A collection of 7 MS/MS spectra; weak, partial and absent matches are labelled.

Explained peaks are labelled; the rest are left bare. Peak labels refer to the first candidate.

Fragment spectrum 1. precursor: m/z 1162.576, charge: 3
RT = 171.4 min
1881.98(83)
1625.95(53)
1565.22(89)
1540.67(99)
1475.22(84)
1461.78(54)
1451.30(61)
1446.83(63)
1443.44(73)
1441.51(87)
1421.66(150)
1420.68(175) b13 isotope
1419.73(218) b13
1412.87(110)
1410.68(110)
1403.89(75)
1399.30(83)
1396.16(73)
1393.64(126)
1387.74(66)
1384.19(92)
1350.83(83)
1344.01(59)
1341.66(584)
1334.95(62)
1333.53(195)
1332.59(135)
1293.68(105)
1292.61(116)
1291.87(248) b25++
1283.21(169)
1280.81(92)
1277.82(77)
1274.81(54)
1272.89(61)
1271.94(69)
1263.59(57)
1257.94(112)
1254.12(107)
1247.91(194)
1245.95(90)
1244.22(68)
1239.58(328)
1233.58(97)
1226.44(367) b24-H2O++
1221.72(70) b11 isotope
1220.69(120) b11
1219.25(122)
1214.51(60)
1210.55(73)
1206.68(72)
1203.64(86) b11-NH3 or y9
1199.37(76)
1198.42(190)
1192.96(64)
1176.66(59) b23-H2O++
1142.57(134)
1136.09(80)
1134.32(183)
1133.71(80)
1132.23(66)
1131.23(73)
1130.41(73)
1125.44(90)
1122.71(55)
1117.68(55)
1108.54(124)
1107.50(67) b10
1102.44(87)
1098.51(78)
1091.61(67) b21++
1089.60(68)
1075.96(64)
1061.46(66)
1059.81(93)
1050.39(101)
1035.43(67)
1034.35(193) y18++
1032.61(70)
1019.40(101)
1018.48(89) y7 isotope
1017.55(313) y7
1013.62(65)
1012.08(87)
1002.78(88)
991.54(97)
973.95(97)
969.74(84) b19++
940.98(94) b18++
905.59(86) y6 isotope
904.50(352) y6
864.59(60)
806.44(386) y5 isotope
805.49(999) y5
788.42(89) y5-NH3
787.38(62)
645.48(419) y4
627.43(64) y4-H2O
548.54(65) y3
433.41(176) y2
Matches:
#1 NYDGDVQSDILAQGFGSLGLMTSVLVC[+57.0215]PDGK[+229.1629] | 0.90

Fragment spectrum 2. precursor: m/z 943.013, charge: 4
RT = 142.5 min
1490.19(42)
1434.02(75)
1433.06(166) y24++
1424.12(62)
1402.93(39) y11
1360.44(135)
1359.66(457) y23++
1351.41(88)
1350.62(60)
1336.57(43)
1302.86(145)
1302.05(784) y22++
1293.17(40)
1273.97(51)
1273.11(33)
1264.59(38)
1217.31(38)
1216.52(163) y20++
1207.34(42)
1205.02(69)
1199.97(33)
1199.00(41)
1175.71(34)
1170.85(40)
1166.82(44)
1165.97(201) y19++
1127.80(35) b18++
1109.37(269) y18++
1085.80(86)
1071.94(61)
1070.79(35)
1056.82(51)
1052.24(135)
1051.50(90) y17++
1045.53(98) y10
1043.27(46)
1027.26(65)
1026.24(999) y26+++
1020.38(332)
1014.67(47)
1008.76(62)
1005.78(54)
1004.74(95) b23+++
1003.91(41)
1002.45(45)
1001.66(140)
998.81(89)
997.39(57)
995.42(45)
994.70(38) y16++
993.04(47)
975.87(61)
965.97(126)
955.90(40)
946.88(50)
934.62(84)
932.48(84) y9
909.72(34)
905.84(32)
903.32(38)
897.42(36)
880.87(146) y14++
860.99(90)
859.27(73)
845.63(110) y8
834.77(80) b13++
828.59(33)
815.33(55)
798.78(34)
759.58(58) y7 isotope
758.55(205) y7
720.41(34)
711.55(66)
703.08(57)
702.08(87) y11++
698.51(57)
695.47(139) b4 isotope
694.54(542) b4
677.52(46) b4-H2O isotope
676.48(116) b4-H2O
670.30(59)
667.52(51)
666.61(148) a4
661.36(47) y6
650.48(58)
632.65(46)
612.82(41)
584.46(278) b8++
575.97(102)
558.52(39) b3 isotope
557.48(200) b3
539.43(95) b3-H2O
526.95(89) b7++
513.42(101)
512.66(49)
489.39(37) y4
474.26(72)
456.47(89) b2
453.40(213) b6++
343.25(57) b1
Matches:
#1 [+229.1629]-IITHPNFN[+0.9840]GNTLDNDIMLIK[+229.1629]LSSPATLNSR | 0.90

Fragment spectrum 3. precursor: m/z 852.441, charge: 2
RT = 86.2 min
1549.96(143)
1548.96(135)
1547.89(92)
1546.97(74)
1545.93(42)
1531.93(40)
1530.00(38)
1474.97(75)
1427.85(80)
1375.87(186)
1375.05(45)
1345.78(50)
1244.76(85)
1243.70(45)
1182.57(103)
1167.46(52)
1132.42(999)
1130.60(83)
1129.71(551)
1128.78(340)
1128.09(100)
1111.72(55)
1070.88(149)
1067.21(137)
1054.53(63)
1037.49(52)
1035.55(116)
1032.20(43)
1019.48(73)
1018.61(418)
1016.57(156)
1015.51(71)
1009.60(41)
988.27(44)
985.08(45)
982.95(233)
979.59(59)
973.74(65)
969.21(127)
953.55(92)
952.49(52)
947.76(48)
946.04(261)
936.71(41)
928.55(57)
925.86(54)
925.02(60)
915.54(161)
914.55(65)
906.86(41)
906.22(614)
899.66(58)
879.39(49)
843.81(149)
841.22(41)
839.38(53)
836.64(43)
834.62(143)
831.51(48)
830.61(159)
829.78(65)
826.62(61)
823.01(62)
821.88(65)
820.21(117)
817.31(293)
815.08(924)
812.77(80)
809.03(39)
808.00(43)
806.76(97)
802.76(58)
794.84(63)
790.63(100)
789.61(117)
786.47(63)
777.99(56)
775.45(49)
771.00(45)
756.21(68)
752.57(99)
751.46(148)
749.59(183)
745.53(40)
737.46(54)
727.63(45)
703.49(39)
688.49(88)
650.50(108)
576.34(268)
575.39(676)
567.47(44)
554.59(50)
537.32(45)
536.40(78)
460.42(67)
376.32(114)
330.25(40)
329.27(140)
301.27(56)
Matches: unidentified

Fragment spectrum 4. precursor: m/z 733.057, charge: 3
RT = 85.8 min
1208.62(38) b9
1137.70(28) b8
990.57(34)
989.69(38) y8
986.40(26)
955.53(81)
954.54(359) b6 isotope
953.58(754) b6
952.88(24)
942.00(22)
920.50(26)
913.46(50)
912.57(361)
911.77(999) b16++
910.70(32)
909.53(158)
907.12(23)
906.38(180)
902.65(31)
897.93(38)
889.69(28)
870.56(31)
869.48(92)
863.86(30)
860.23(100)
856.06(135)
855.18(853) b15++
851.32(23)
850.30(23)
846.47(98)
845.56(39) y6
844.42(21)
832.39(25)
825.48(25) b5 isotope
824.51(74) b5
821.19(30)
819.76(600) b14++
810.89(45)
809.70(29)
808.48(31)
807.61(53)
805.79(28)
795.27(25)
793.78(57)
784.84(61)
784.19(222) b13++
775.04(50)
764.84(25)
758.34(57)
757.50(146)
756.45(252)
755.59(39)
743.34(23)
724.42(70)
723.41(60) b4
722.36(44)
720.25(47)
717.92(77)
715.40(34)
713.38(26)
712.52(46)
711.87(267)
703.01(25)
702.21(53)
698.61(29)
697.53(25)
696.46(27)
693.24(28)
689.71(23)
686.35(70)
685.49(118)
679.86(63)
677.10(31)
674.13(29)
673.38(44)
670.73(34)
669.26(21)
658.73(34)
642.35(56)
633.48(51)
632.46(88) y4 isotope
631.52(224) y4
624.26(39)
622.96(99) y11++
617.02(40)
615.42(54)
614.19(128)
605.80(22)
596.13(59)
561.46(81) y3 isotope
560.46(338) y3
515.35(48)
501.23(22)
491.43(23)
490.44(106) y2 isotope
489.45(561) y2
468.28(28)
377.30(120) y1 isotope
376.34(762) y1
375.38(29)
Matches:
#1 [+229.1629]-AYC[+57.0215]VTEPSAGSDVAAIK[+229.1629] | 0.99

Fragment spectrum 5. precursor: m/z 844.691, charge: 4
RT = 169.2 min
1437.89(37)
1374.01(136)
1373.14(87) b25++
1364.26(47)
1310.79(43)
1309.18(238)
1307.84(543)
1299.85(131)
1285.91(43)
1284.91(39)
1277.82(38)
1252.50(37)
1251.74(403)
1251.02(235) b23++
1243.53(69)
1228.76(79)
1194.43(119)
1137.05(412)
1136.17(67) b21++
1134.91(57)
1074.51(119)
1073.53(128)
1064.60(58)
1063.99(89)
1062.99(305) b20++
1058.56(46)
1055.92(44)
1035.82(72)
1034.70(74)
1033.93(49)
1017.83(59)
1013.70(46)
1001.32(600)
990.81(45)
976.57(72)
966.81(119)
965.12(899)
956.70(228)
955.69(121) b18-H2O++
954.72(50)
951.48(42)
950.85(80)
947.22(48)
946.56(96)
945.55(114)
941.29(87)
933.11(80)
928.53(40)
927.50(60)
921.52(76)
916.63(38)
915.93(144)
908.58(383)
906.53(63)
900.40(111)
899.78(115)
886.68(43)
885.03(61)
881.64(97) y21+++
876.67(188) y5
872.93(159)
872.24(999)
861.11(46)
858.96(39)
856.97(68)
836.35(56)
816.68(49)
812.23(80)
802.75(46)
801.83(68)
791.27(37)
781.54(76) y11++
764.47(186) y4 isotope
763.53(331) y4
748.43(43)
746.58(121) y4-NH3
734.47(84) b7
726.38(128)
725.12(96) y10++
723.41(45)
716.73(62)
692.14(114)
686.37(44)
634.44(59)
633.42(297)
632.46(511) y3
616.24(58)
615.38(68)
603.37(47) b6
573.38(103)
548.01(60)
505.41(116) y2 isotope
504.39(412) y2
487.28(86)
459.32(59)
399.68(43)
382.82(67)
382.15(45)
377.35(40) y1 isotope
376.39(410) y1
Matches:
#1 FDGILGMGYPHISVNNVLPVFDNLMQQK[+229.1629] | 0.99

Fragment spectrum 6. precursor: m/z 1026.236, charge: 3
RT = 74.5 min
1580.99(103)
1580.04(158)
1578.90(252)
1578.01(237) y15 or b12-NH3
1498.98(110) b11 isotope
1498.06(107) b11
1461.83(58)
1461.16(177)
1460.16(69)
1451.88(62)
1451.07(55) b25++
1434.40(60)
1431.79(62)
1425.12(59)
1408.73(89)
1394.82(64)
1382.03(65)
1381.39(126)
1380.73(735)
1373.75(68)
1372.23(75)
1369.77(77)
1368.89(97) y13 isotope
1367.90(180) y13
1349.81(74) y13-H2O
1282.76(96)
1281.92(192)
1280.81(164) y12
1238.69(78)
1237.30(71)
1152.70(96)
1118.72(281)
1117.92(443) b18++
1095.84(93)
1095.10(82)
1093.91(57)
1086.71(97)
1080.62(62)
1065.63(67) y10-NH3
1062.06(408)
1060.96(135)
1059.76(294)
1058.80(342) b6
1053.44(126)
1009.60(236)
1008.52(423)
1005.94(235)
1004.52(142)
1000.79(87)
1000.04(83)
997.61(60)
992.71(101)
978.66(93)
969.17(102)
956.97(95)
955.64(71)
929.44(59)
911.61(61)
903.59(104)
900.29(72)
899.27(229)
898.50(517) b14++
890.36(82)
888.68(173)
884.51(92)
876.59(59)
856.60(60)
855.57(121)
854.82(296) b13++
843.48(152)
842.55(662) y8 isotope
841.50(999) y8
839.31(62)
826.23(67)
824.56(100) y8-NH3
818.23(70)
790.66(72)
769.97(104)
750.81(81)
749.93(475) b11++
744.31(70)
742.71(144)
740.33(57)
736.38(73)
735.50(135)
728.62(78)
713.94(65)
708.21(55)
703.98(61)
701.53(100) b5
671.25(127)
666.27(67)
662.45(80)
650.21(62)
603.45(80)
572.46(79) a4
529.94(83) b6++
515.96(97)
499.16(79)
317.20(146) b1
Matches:
#1 [+229.1629]-SPSVTK[+229.1629]PPSGTPLSPTQLPPAGTENR at M+2 | 0.90

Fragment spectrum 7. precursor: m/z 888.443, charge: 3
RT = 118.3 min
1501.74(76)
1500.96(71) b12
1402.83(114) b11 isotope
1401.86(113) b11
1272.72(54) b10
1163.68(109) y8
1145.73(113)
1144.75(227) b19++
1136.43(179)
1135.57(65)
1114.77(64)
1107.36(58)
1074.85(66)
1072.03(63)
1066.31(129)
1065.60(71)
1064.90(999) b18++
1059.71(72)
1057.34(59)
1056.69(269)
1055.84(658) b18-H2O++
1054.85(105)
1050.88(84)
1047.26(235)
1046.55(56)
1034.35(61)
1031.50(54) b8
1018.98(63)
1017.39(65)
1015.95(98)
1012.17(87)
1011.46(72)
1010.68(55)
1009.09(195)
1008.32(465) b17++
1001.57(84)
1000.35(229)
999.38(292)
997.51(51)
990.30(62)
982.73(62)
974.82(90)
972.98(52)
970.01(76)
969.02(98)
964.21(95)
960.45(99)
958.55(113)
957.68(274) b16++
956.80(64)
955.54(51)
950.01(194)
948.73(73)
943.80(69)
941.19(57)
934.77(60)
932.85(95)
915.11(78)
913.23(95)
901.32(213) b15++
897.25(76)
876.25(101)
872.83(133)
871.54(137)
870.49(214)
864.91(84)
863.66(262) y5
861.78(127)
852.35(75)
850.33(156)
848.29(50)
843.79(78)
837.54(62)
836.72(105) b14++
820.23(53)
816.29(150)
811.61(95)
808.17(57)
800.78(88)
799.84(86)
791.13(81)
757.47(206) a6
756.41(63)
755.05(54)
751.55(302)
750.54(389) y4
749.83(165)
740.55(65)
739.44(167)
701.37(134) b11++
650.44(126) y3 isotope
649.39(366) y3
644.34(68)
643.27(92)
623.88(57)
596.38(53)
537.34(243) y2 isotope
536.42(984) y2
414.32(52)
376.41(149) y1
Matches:
#1 AYWQVHMDQLEVGNELTLC[+57.0215]K[+229.1629] | 0.99

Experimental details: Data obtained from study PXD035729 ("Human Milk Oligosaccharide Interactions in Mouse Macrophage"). In terms of species, the sample is from Mus musculus. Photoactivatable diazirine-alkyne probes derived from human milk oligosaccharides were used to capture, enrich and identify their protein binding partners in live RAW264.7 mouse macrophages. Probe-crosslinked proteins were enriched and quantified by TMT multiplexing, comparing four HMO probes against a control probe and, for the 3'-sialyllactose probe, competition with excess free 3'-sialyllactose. Conditions of this sample: strain: RAW 264.7; material: macrophage cells; extract: streptavidin enrichment of probe-crosslinked proteins. Enzyme used for proteolysis: trypsin. Fragmentation type: CID. Fragment m/z values are accurate only to about 0.5.